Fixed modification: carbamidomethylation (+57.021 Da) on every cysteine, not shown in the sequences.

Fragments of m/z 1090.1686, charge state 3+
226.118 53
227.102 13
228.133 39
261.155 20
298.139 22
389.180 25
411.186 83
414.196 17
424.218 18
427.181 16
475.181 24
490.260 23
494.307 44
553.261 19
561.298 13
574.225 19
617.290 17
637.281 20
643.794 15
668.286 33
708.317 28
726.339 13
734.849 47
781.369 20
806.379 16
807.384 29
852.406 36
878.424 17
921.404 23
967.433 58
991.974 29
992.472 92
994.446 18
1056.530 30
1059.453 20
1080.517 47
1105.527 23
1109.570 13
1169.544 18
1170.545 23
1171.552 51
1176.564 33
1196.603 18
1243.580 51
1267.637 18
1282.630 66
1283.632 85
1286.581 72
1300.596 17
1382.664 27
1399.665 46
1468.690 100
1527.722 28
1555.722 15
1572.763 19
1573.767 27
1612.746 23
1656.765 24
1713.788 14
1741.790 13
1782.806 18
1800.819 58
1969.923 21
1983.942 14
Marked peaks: 261.16 y2 +NK | 424.22 y3 +Y | 553.26 y4 +E | 668.29 y5 +D | 781.37 y6 +L | 852.41 y7 +A | 967.43 y8 +D | 1080.52 y9 +L | 1243.58 y10 +Y | 1468.69 y12 +PQ | 734.85 y12^2+ | 1555.72 y13 +S | 1612.75 y14 +G | 1741.79 y15 +E | 991.97 y17^2+ +LQ | 228.13 b2 +NL | 1056.53 b9 | 1171.55 b10 +D | 1286.58 b11 +D | 643.79 b11^2+ | 1399.67 b12 +L | 1527.72 b13 +Q | 1656.77 b14 +E | 1713.79 b15 +G | 1800.82 b16 +S | 726.34 y12-17^2+ | 298.14 b3-17 | 427.18 b4-17 | 1782.81 b16-18 | 226.12 internal PQ | 389.18 internal PQY | 617.29 internal PQYLD
First choice: NLSEVDRELDDLQEGSPQYLDALDEYNK
Chance of being right: 90%
Modified residues: none; Molecular formula: C139H214N36O55; Calculated mass: 3267.5055 Da; Precursor error: -6.6 ppm; Explained intensity: 54%; Cleavages seen: 18 of 27; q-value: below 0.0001; Protein match: Occludin a (OCLN, A0A671TRS2); Protein positions: 433-460; Species: Sparus aurata; Neutral mass: 3267.484 Da
Probably mixed in: KYTAPAVCFMIPPTDPEAVAIADNMASQQK/3 at m/z 1088.86, with 490.26 y4 | 561.30 b5 | 806.38 y7 | 921.40 y8 | 1105.53 y10 | 1169.54 b10 | 1176.56 y11 | 1282.63 b11 | 1572.76 y15

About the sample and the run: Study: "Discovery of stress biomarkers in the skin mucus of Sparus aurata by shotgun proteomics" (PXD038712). organism=Sparus aurata. Sample conditions: material: skin mucus; treatment: hypoxia. Digestion was done with trypsin. Instrument of acquisition: Q Exactive.